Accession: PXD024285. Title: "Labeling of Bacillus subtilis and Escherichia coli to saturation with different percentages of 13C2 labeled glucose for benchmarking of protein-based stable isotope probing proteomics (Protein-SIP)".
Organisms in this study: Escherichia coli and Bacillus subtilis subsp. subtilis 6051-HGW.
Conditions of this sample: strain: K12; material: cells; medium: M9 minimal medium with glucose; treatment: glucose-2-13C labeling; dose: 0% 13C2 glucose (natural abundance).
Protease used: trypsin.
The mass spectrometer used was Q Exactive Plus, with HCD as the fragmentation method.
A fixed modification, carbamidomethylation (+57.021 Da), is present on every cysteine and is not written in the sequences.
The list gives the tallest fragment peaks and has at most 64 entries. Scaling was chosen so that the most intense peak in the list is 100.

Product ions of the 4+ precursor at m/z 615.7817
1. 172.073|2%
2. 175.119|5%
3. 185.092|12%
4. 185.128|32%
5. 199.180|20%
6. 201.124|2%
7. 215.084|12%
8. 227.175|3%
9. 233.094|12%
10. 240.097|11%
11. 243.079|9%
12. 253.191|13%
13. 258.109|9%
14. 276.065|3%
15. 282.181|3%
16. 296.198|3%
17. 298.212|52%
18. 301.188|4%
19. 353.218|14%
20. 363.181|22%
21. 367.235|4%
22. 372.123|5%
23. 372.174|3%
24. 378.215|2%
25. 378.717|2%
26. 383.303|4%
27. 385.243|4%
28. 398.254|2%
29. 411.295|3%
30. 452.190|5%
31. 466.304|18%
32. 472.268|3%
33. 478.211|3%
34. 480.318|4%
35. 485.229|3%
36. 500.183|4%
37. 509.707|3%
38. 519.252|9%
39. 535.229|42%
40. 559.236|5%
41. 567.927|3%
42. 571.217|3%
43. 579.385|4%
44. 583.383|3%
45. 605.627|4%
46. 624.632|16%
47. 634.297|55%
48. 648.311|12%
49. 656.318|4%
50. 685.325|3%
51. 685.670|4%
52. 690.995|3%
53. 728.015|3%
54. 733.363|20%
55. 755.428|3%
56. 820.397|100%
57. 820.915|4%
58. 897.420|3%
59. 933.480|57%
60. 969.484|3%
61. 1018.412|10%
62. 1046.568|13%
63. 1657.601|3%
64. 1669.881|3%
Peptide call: EMEQAGLRPSLMVDCSHGNSNK
Probability: 99%
Modified residues: only the fixed ones
Molecular formula: C98H162N32O36S3
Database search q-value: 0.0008
Protein match: Phospho-2-dehydro-3-deoxyheptonate aldolase, Tyr-sensitive (aroF, P00888)
Species: Escherichia coli
Annotated peaks:
m/z 233.094: a2
m/z 243.079: b2-H2O
m/z 372.123: b3-H2O
m/z 372.174: y7^2
m/z 452.190: y8^2
m/z 500.183: b4-H2O
m/z 509.707: y9^2
m/z 519.252: y5
m/z 559.236: y10^2
m/z 567.927: y15^3
m/z 571.217: b5-H2O
m/z 605.627: y16^3
m/z 624.632: y17^3
m/z 648.311: y18^3
m/z 656.318: y6
m/z 690.995: y19^3
m/z 897.420: b8-H2O
m/z 1018.412: y9
Further peaks fit a co-eluting peptide: LAIISVVGDGMR/2 at m/z 615.85, with y1 175.119, b2 185.128, b3 298.212, y3 363.181, b4 411.295, y4 478.211, y5 535.229, y6 634.297, y7 733.363, y8 820.397, y9 933.480, y10 1046.568